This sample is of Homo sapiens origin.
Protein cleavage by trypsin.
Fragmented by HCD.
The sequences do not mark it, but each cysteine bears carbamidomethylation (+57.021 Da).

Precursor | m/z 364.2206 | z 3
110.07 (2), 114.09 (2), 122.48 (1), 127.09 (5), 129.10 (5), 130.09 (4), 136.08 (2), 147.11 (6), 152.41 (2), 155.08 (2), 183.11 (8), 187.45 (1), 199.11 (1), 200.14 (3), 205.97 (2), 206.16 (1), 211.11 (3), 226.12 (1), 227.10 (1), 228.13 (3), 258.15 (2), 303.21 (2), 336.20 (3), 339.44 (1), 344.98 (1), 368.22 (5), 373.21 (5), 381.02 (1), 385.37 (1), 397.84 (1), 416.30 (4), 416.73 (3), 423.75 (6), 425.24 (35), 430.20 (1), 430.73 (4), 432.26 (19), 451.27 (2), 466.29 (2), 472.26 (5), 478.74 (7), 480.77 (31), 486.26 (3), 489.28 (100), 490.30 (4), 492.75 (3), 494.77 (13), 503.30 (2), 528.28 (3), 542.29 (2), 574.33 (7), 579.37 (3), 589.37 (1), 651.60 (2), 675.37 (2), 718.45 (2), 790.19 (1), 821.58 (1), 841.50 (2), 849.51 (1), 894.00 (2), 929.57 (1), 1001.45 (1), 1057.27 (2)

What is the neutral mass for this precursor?
The m/z less the proton mass (1.00728), all multiplied by 3, is 1089.640 Da.

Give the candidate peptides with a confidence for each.
LNQRYLRK
Posterior probability: 99%
Other contenders: -

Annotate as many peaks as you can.
129.10 y1-H2O | 130.09 y1-NH3 | 136.08 Imm-Y | 147.11 y1 | 200.14 a2 | 211.11 b2-NH3 | 228.13 b2 | 303.21 y2 | 416.30 y3 | 423.75 y6-NH3 2+ | 432.26 y6 2+ | 480.77 y7-NH3 2+ | 489.28 y7 2+ | 579.37 y4 | 675.37 b5

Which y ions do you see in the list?
y1, y2, y3, y4, y6 and y7.

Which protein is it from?
Exocyst complex component 1 (EXOC1, Q9NV70), residues 118 to 125.